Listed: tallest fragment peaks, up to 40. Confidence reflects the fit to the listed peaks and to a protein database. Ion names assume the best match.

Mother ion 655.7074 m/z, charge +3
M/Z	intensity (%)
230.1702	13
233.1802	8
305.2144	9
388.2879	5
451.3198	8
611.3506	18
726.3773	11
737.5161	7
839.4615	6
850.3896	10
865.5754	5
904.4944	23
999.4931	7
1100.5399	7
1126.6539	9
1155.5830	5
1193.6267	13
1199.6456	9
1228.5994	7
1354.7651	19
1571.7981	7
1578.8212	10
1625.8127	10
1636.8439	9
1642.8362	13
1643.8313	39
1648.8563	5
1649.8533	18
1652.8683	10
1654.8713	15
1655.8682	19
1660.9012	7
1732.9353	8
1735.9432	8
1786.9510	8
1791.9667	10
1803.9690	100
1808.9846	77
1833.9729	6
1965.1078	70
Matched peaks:
ion	m/z
cleaved tag	305.2144
y1	451.3198
y2	611.3506
y3	726.3773
b1	737.5161
y4	839.4615
b2	865.5754
y5	999.4931
y6	1100.5399
b4	1126.6539
y7	1228.5994
b6	1354.7651
precursor	1965.1078
Ranked matches:
#1 [TMTpro]-K[TMTpro]QTC[Carbamidomethyl]LDC[Carbamidomethyl]K[TMTpro] - 99%
Modified residues: a TMTpro tag on the N-terminus, a TMTpro tag on K1, carbamidomethylation on C4, carbamidomethylation on C7 and a TMTpro tag on K8; Precursor error: -0.1 ppm; Intensity explained: 28%; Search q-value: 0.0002; Observed mass: 1964.100 Da; Residues the ladder does not order: none

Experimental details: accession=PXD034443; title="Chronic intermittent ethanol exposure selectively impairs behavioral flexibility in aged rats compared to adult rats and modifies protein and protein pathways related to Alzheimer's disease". The biological source of the sample is Rattus norvegicus. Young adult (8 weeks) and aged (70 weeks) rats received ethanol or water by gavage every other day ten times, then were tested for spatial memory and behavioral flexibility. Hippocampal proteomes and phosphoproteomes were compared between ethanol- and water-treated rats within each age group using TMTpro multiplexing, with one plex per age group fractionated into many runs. Sample conditions: material: hippocampus; time: young adult (8 weeks old at start); tmt mix: ethanol gavage and water gavage rats; fraction: 11. Digestion enzyme: trypsin. Instrument for these spectra: Q Exactive HF.